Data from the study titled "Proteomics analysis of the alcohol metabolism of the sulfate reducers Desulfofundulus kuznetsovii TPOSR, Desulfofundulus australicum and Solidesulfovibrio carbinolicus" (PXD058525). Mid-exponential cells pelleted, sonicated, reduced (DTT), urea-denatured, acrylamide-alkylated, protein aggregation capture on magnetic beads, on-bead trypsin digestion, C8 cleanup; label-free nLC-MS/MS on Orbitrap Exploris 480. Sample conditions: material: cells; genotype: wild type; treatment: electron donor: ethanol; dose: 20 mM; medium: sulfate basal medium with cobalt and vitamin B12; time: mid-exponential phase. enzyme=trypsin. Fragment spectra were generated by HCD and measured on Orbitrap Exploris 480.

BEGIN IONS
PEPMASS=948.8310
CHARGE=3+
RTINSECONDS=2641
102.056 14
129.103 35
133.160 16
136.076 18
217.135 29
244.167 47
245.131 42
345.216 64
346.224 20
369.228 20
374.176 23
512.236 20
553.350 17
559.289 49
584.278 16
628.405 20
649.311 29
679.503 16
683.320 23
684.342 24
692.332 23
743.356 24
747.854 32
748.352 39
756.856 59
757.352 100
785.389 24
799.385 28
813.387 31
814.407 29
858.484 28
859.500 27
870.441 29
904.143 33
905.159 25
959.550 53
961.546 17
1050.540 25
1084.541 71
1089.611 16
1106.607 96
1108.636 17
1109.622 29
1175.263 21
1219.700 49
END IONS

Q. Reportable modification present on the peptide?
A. Nope.

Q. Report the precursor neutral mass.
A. 2843.471 Da, where the mass equals 3 times (m/z − 1.00728).

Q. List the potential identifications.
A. PFEGKPEPGDLESELLFTETALVTPK (prob. 99%)

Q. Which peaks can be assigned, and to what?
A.
imm. E	102.056
y1-H2O	129.103
a2	217.135
y2	244.167
b2	245.131
y3	345.216
b3	374.176
int(PGDLE)	512.236
b5	559.289
b11^2	584.278
y6	628.405
b13-H2O^2	683.320
b13^2	692.332
b14-H2O^2	747.854
b14-NH3^2	748.352
b14^2	756.856
b14^2+i	757.352
b7	785.389
b15^2	813.387
y8	858.484
y9	959.550
y10-NH3	1089.611
y10	1106.607
y11	1219.700

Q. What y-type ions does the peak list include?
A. y2, y3, y6, y8, y9, y10 and y11.

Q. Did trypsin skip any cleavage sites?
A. Missed sites: 0.

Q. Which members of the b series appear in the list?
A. b2, b3, b5, b7, b11, b13, b14 and b15.

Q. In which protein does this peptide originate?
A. Adenylyl-sulfate reductase subunit beta (aprB, A0A4P6HNY9, Solidesulfovibrio carbinolicus), residues 114 to 139.